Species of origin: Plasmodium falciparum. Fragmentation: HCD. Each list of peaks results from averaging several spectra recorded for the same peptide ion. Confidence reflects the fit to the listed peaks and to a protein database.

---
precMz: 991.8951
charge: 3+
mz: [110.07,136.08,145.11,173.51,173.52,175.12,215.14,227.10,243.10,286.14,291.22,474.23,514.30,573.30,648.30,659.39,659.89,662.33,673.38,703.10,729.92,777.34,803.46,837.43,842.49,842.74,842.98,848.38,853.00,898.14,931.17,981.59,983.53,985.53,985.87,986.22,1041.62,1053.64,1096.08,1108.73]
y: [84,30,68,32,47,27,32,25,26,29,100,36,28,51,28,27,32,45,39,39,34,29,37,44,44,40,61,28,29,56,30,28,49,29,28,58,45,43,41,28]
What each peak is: [(175.12, "y1 +R"), (514.30, "y4 +PLE"), (1041.62, "y8"), (673.38, "b8 2+"), (729.92, "b9 2+ +L"), (803.46, "b10 2+ +F"), (853.00, "b11 2+ +V"), (986.22, "p-NH3 3+"), (110.07, "imm(H)"), (136.08, "imm(Y)"), (145.11, "intact tag")]
Best hit: [iTRAQ4plex]-ILK[iTRAQ4plex]EYLC[Carbamidomethyl]HLFVNNPGTK[iTRAQ4plex]PLER, 90%
Modified residues: an iTRAQ 4-plex tag on the N-terminus, an iTRAQ 4-plex tag on K3, carbamidomethylation on C7 and an iTRAQ 4-plex tag on K17
Order taken from the database: I1-H8, P14-K17, P18-E20